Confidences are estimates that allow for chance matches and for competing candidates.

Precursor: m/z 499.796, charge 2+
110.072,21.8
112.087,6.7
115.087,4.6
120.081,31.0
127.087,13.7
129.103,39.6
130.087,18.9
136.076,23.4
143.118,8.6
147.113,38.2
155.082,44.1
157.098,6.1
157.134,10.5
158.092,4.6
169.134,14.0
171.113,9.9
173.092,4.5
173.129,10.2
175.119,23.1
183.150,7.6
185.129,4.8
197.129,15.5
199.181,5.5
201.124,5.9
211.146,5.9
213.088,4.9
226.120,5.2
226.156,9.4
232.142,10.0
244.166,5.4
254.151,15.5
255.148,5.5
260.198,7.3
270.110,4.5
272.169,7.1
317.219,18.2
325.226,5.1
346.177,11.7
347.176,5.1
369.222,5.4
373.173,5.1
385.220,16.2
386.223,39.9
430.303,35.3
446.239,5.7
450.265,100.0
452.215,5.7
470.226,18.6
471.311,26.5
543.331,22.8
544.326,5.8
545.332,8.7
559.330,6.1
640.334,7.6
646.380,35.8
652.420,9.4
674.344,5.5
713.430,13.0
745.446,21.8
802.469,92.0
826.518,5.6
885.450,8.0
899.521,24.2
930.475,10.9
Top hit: VPGVTDIGLK, probability 0.95
PTMs: none | Residues the ladder does not order: none
Fragment matches: 147.113: y1 +K | 260.198: y2 +L | 317.219: y3 +G | 430.303: y4 +I | 545.332: y5 +D | 646.380: y6 +T | 745.446: y7 +V | 802.469: y8 +G | 899.521: y9 +P | 450.265: y9++ | 197.129: b2 +VP | 254.151: b3 +G | 129.103: y1-H2O | 130.087: y1-NH3 | 169.134: a2 | 226.156: a3 | 127.087: internal PG-CO | 143.118: internal IG-CO | 155.082: internal PG | 157.098: internal GV | 171.113: internal IG | 173.129: internal VT-CO | 201.124: internal VT | 373.173: internal GVTD | 470.226: internal PGVTD

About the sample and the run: The digest was prepared with trypsin. Fragmentation = HCD.